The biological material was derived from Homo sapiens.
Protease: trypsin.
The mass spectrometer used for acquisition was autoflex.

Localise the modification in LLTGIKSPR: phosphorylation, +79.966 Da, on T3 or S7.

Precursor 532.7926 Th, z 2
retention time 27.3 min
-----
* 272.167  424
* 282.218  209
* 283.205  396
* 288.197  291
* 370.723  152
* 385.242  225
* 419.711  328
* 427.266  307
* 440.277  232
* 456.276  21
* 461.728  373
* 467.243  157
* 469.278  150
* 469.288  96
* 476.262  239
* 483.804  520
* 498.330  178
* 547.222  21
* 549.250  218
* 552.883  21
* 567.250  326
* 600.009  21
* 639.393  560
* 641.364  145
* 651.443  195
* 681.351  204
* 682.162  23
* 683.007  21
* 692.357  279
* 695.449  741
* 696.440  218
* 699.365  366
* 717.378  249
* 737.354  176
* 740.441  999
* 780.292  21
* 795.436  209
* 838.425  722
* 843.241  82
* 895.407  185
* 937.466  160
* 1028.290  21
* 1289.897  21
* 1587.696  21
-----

So it is S7: LLTGIKS(ph)PR. Judged by b4 at 385.242 and b5 at 498.330, the fit is to S7 and not to T3.

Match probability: 0.99
Fragment assignments: 272.167 y2, 370.723 y7-H3PO4(2+), 385.242 b4, 419.711 y7(2+), 427.266 y8-H3PO4(2+), 467.243 y8-H2O(2+), 469.288 y4-H3PO4, 476.262 y8(2+), 483.804 p-H3PO4(2+), 498.330 b5, 549.250 y4-H2O, 639.393 y6-H3PO4, 695.449 b7-H3PO4, 740.441 y7-H3PO4, 838.425 y7